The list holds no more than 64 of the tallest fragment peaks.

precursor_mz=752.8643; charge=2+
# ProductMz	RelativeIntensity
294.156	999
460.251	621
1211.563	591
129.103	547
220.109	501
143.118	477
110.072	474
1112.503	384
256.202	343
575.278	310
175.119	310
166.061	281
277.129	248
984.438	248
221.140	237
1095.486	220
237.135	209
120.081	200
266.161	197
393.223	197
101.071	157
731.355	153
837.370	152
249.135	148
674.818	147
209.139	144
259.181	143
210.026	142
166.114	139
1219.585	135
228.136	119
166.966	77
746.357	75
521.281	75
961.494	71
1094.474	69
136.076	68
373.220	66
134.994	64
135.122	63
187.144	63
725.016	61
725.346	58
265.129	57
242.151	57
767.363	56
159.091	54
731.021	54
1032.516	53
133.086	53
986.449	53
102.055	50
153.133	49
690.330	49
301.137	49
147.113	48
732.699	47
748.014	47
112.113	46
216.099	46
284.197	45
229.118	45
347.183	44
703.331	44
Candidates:
1. [+57.0215]-VHVQFFDDSPTR: 40%
2. VH[+57.0215]VQFFDDSPTR: 30%
The peaks do not settle the modification site.
Neutral mass: 1503.714 Da
Ion assignments under the best match: 101.071 (Q immonium) | 110.072 (H immonium) | 120.081 (F immonium) | 129.103 (a1) | 175.119 (y1) | 209.139 (HV-CO internal) | 228.136 (VQ internal) | 237.135 (HV internal) | 266.161 (a2) | 294.156 (b2) | 373.220 (y3) | 393.223 (b3) | 460.251 (y4) | 521.281 (b4) | 575.278 (y5) | 674.818 (y11^2) | 837.370 (y7) | 984.438 (y8) | 1094.474 (y9-H2O) | 1095.486 (y9-NH3) | 1112.503 (y9) | 1211.563 (y10)

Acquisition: organism=Mus musculus. The study asks whether TET1 has catalytic activity-independent functions at bivalent genes in mouse embryonic stem cells by mapping its protein interactome. FLAG-tagged TET1 immunoprecipitates were compared with empty-vector immunoprecipitates by SILAC, in two label-swapped biological replicates. Proteins were digested with trypsin. Peptides were fragmented with HCD and the spectra were recorded on LTQ Orbitrap Velos.